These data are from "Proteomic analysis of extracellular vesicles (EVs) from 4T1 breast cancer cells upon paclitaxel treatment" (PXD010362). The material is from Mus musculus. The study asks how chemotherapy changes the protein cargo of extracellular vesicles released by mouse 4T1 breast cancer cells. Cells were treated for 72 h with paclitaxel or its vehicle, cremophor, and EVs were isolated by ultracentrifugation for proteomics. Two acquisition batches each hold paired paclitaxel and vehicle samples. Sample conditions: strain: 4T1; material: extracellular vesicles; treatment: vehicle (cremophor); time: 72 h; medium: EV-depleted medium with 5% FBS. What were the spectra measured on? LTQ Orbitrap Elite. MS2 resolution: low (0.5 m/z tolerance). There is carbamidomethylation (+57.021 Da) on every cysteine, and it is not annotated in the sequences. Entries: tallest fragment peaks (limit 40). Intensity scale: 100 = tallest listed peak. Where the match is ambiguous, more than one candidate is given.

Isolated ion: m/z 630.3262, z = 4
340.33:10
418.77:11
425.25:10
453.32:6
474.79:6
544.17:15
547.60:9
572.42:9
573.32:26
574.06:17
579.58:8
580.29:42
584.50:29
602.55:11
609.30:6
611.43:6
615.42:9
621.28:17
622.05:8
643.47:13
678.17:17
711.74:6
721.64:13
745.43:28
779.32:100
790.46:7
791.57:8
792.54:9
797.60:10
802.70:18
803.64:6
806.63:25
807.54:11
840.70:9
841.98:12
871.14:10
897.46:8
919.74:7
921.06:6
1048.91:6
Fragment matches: none made
Candidate peptides: unknown
Observed mass: 2517.276 Da